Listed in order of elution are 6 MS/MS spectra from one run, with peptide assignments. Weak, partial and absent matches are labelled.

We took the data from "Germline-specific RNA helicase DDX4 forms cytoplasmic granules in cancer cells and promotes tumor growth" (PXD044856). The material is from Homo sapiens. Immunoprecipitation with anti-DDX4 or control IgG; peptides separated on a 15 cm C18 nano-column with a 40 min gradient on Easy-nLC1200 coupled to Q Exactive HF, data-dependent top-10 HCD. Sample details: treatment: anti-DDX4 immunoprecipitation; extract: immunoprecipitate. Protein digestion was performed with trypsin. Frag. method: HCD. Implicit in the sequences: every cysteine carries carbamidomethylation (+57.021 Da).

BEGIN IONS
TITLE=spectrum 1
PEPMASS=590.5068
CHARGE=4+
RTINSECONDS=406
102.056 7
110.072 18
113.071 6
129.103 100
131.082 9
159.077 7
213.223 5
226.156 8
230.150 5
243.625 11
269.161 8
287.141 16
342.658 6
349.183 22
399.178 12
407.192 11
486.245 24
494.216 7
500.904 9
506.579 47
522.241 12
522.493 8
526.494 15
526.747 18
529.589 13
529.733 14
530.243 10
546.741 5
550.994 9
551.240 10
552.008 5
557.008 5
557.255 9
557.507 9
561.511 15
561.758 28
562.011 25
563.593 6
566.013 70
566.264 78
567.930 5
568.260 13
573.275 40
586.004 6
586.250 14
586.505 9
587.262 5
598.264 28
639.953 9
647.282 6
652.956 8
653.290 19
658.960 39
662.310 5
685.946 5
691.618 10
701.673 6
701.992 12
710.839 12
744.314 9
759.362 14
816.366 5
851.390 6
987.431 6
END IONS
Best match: GTKGSEDS(ph)PPKHAGNNESHSSR
Estimated confidence: fairly high
Error: -0.2 ppm; From protein: Phosphatidylserine synthase 1 (PTDSS1, P48651)
Ion assignments: 102.056 = Imm-E, 110.072 = Imm-H, 131.082 = a2+, 159.077 = b2+, 226.156 = int(PK), 230.150 = int(TK), 243.625 = y4++, 269.161 = b3-H2O+, 287.141 = y5++, 342.658 = y6-H2O++, 349.183 = y3+, 399.178 = y11+++, 486.245 = y4+, 494.216 = y9++, 506.579 = y14+++, 529.733 = y10++, 550.994 = y20++++, 551.240 = y20++++ isotope, 566.013 = precursor-H3PO4++++, 566.264 = precursor-H3PO4++++ isotope, 573.275 = y5+, 586.004 = precursor-H2O++++, 586.250 = precursor-NH3++++, 586.505 = precursor-NH3++++ isotope, 598.264 = y11++, 662.310 = y12++, 691.618 = y19+++, 710.839 = y13++, 744.314 = b8-H3PO4+, 759.362 = y14++, 816.366 = y7+, 851.390 = y16-H3PO4++, 987.431 = y9+

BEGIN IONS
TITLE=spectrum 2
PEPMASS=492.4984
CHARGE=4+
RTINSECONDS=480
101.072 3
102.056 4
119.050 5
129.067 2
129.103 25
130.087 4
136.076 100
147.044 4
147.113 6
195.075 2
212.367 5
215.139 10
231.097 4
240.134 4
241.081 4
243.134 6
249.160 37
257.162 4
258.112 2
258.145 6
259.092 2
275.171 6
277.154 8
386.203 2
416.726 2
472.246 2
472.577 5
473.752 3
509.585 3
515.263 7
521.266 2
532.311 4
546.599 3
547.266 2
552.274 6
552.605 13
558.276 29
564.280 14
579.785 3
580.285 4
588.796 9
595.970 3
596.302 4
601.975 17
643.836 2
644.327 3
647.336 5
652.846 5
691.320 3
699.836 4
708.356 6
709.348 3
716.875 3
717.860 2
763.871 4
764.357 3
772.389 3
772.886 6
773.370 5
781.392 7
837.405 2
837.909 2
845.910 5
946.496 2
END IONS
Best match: KQAGPAS(ph)VPLRTEEEFK
Estimated confidence: fairly high
Error: +4.3 ppm; From protein: Protein disulfide-isomerase A3 (PDIA3, P30101)
Ion assignments: 101.072 = Imm-Q, 102.056 = Imm-E, 129.103 = y1-H2O+, 130.087 = y1-NH3+, 147.113 = y1+, 240.134 = b2-NH3+, 257.162 = b2+, 277.154 = b6++, 472.577 = b13+++, 515.263 = b10++, 547.266 = y14+++, 552.274 = y4+, 643.836 = b12++, 699.836 = b13-NH3++, 708.356 = b13++, 763.871 = b14-H2O++, 764.357 = y6-H2O+, 772.886 = b14++, 837.405 = b15++, 837.909 = b15++ isotope

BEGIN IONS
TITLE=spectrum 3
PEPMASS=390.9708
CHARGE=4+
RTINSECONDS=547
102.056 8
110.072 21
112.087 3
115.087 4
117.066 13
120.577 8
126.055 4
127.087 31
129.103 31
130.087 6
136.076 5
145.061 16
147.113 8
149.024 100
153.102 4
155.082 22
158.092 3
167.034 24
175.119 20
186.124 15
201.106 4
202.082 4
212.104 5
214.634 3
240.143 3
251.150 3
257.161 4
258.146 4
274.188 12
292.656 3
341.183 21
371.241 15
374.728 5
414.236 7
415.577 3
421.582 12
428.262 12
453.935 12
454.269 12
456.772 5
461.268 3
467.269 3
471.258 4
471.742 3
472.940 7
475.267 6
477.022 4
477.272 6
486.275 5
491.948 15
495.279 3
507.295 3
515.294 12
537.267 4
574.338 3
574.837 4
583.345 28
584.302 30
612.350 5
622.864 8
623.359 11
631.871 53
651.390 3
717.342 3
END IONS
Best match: SGGPPPKR(me)SAPSGPVR
Estimated confidence: low
Lower-ranked matches: SGGPPPK(me)RSAPSGPVR [very low]
These differ only in where the modification sits.
From protein: RNA-binding motif protein, X chromosome (RBMX, P38159)
Ion assignments for the leading candidate: 112.087 = Imm-R-NH3, 117.066 = a2+, 127.087 = int(GP-CO), 145.061 = b2+, 155.082 = int(GP), 158.092 = y1-NH3+, 175.119 = y1+, 186.124 = y3++, 202.082 = b3+, 212.104 = int(GGP), 214.634 = y4++, 257.161 = y2-NH3+, 274.188 = y2+, 341.183 = int(SGPV), 371.241 = y3+, 421.582 = y12+++, 428.262 = y4+, 453.935 = y13+++, 454.269 = y13+++ isotope, 472.940 = y14+++, 475.267 = b10++, 491.948 = y15+++, 515.294 = y5+, 574.338 = y11-H2O++, 574.837 = y11-NH3++, 583.345 = y11++, 612.350 = y6+, 622.864 = y12-H2O++, 623.359 = y12-NH3++, 631.871 = y12++

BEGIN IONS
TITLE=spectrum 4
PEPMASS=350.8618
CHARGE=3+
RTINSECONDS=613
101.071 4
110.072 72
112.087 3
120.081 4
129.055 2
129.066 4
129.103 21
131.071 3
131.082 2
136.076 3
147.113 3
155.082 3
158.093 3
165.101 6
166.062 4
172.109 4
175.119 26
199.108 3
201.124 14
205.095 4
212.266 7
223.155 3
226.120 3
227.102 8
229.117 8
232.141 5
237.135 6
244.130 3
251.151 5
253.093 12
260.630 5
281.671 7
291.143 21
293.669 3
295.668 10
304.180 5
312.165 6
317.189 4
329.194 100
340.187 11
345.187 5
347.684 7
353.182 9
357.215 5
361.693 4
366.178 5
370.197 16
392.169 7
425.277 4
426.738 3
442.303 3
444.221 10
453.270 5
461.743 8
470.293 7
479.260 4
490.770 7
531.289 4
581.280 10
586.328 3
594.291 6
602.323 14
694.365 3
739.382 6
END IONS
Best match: KDIIHDPGR
Estimated confidence: high
Error: +1.7 ppm; From protein: Large ribosomal subunit protein uL2 (RPL8, P62917)
Ion assignments: 110.072 = Imm-H, 112.087 = Imm-R-NH3, 155.082 = int(PG), 158.093 = y1-NH3+, 165.101 = y3++, 175.119 = y1+, 201.124 = int(DI-CO), 223.155 = int(IH-CO), 226.120 = b2-H2O+, 227.102 = b2-NH3+, 229.117 = int(DI), 232.141 = y2+, 244.130 = b2+, 251.151 = int(IH), 253.093 = int(HD), 291.143 = y5++, 295.668 = b5-NH3++, 304.180 = b5++, 312.165 = y3-NH3+, 329.194 = y3+, 340.187 = b3-NH3+, 345.187 = precursor-NH3+++, 347.684 = y6++, 353.182 = b6-NH3++, 357.215 = b3+, 361.693 = b6++, 366.178 = int(IHD), 442.303 = a4+, 444.221 = y4+, 453.270 = b4-NH3+, 461.743 = y8++, 470.293 = b4+, 479.260 = int(DIIH), 581.280 = y5+, 694.365 = y6+

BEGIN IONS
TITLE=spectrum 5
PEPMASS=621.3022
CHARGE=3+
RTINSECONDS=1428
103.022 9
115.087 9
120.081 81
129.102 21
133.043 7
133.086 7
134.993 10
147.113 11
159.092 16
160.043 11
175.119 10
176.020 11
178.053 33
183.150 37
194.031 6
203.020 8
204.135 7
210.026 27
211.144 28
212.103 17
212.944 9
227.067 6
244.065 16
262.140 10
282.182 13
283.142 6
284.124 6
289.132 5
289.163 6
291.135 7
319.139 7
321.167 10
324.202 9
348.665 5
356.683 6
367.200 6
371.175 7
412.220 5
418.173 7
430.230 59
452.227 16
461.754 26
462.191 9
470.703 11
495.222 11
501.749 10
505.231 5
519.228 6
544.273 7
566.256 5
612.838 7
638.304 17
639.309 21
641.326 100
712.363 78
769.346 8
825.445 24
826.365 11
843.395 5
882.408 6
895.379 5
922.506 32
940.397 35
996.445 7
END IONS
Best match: no confident match

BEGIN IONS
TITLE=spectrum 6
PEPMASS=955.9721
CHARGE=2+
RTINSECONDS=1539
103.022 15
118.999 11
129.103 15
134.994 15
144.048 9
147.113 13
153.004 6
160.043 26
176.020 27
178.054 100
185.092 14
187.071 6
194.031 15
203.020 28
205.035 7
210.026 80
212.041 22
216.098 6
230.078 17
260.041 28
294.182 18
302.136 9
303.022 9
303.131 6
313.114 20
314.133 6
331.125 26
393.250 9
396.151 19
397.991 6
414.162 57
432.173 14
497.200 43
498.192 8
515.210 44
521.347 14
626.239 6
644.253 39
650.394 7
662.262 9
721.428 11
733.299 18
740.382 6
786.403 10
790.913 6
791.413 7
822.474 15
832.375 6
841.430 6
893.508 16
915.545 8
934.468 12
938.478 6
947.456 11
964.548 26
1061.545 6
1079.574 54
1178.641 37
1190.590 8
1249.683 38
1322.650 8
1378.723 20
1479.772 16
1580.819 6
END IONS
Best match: (carb)-GETTTEAVDAATAEKVFK
Estimated confidence: fairly high
Error: +1.4 ppm; From protein: Immunoglobulin G-binding protein G (spg, P06654)
Ion assignments: 129.103 = y1-H2O+, 147.113 = y1+, 187.071 = int(DA), 230.078 = b2+, 294.182 = y2+, 302.136 = int(TEA), 303.131 = a3+, 313.114 = b3-H2O+, 331.125 = b3+, 393.250 = y3+, 414.162 = b4-H2O+, 432.173 = b4+, 515.210 = b5-H2O+, 521.347 = y4+, 644.253 = b6-H2O+, 650.394 = y5+, 662.262 = b6+, 721.428 = y6+, 733.299 = b7+, 740.382 = y14++, 790.913 = y15++, 791.413 = y15++ isotope, 822.474 = y7+, 832.375 = b8+, 841.430 = y16++, 893.508 = y8+, 947.456 = precursor-NH3++, 964.548 = y9+, 1079.574 = y10+, 1178.641 = y11+, 1249.683 = y12+, 1378.723 = y13+, 1479.772 = y14+, 1580.819 = y15+